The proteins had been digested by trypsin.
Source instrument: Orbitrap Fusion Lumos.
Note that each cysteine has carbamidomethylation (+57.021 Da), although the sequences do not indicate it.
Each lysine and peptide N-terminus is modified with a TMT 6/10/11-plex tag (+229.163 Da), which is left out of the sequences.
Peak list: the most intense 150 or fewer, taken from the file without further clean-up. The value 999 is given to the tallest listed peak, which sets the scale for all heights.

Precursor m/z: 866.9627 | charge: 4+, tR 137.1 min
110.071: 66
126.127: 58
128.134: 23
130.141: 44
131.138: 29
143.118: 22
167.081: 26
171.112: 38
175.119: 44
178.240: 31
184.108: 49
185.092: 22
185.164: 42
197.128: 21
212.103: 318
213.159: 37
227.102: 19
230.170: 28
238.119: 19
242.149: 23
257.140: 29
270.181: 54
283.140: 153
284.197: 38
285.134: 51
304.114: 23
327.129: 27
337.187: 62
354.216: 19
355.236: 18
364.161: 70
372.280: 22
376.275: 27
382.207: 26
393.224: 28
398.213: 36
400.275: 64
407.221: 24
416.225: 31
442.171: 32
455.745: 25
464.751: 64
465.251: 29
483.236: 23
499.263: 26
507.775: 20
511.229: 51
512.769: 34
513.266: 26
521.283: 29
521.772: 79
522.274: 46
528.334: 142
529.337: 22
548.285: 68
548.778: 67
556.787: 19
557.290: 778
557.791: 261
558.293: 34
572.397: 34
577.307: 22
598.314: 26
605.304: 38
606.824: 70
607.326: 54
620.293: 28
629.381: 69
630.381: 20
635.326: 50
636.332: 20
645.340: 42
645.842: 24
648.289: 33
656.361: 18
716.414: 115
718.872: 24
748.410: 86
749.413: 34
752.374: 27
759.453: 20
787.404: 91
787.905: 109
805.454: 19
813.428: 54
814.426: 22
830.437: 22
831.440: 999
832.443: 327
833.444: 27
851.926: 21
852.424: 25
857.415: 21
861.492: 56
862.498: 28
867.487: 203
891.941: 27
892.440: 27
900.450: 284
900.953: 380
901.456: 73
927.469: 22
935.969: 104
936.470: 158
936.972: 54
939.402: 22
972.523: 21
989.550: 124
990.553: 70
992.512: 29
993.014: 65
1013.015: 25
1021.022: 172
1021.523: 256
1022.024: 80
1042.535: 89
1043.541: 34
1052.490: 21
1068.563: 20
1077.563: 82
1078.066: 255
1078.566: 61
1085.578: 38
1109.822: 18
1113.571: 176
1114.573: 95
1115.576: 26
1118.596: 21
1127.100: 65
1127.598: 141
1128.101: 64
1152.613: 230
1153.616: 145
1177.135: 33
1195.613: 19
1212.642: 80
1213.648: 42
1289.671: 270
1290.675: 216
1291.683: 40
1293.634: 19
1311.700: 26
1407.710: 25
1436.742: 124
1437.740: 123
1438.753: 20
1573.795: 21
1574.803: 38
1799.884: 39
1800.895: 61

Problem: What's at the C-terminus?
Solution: R, that is, arginine.

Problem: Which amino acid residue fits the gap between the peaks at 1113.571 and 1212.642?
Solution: For a gap of 99.071, the match is valine (V), with residue mass 99.068.

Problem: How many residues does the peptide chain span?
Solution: Its length is 29 residues.

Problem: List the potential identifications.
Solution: GIQTSDPNAVVIGLAPEHFHYQILNQAFR (confidence 99%)

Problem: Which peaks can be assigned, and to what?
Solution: y1 (175.12) | y3 (393.22) | y4 (521.28) | y5 (635.33) | y6 (748.41) | y7 (861.49) | y8 (989.55) | y9 (1152.61) | y10 (1289.67) | y10(2+) (645.34) | y11 (1436.74) | y11(2+) (718.87) | y12 (1573.80) | y12(2+) (787.40) | y13(2+) (851.93) | y14 (1799.88) | y14(2+) (900.45) | y15(2+) (935.97) | y16(2+) (992.51) | y17(2+) (1021.02) | y18(2+) (1077.56) | y19(2+) (1127.10) | b2 (400.28) | b3 (528.33) | b4 (629.38) | b5 (716.41) | b6 (831.44) | b8 (1042.54) | b9 (1113.57) | b10 (1212.64) | b11 (1311.70) | y8-NH3 (972.52) | y14-NH3(2+) (891.94) | y18-H2O(2+) (1068.56) | b6-H2O (813.43) | b10-NH3 (1195.61) | a2 (372.28) | a9 (1085.58) | internal-AV-CO (143.12) | internal-AV (171.11) | internal-PN-CO (184.11) | internal-VI-CO (185.16) | internal-PN (212.10) | internal-VI (213.16) | internal-PE (227.10) | internal-IQ (242.15) | internal-HF-CO (257.14) | internal-AVV (270.18) | internal-PNA (283.14) | internal-IGL (284.20) | internal-HF (285.13) | internal-TSD (304.11) | internal-DPN (327.13) | internal-QIL (355.24) | internal-PEH (364.16) | internal-PNAV (382.21) | internal-PEHF (511.23) | internal-PEHFH (648.29) | H immonium (110.07) | intact tag (230.17) | reporter ion (126.13) | reporter ion (128.13) | reporter ion (130.14) | reporter ion (131.14) | b3 iso1 (529.34) | b4 iso1 (630.38) | y5 iso1 (636.33) | y10(2+) iso1 (645.84) | y6 iso1 (749.41) | y12(2+) iso1 (787.91) | b6-H2O iso1 (814.43) | b6 iso1 (832.44) | b6 iso2 (833.44) | y13(2+) iso1 (852.42) | y7 iso1 (862.50) | y14-NH3(2+) iso1 (892.44) | y14(2+) iso1 (900.95) | y14(2+) iso2 (901.46) | y15(2+) iso1 (936.47) | y15(2+) iso2 (936.97) | y8 iso1 (990.55) | y16(2+) iso1 (993.01) | y17(2+) iso1 (1021.52) | y17(2+) iso2 (1022.02) | b8 iso1 (1043.54) | b9 iso1 (1114.57) | b9 iso2 (1115.58) | y19(2+) iso1 (1127.60) | y19(2+) iso2 (1128.10) | y9 iso1 (1153.62) | b10 iso1 (1213.65) | y10 iso1 (1290.68) | y10 iso2 (1291.68) | y11 iso1 (1437.74) | y11 iso2 (1438.75) | y12 iso1 (1574.80) | y14 iso1 (1800.90)